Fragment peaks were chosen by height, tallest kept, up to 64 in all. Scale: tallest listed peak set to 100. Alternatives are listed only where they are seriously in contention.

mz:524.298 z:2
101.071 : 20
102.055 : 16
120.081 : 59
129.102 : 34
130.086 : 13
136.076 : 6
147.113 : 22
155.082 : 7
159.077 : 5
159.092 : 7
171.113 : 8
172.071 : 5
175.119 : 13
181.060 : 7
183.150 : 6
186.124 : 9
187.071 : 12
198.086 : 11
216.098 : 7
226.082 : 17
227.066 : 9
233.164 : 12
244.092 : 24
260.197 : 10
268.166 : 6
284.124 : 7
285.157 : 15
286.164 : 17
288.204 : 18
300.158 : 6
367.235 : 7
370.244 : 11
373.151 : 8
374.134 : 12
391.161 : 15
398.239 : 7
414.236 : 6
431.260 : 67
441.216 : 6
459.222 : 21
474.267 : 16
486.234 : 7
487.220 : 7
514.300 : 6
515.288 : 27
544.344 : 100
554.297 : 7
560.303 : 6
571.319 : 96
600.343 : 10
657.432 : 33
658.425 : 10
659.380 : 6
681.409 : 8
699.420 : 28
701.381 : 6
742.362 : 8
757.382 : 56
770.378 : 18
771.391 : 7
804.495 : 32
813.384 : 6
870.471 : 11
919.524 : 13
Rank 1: QDFILGNIK
P(correct): 99%
Alternative assignments: none
Modified residues: none
Intensity explained: 54%
Bonds covered: 7 of 8
Precursor neutral mass: 1046.581 Da
Order taken from the database: G6-N7
Peak assignments:
147.113: y_1
260.197: y_2
431.260: y_4
544.344: y_5
657.432: y_6
804.495: y_7
919.524: y_8
244.092: b_2
391.161: b_3
129.102: y_1-H2O
130.086: y_1-NH3
414.236: y_4-NH3
226.082: b_2-H2O
227.066: b_2-NH3
373.151: b_3-H2O
374.134: b_3-NH3
486.234: b_4-H2O
487.220: b_4-NH3
770.378: b_7-H2O
101.071: a_1
216.098: a_2
515.288: precursor-H2O++
171.113: internal-LG
172.071: internal-GN
285.157: internal-LGN
398.239: internal-ILGN
120.081: immonium F
Probably mixed in: GKFPIGVIGEPGELR, 3+, precursor 523.63. Ions: y_1 175.119, b_2 186.124, y_2 288.204, y_4 474.267, y_5 571.319, b_7 699.420, y_7 757.382, y_8 870.471

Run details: The peptides come from proteins digested with trypsin. The instrument was Orbitrap Exploris 480, and the fragmentation method was HCD.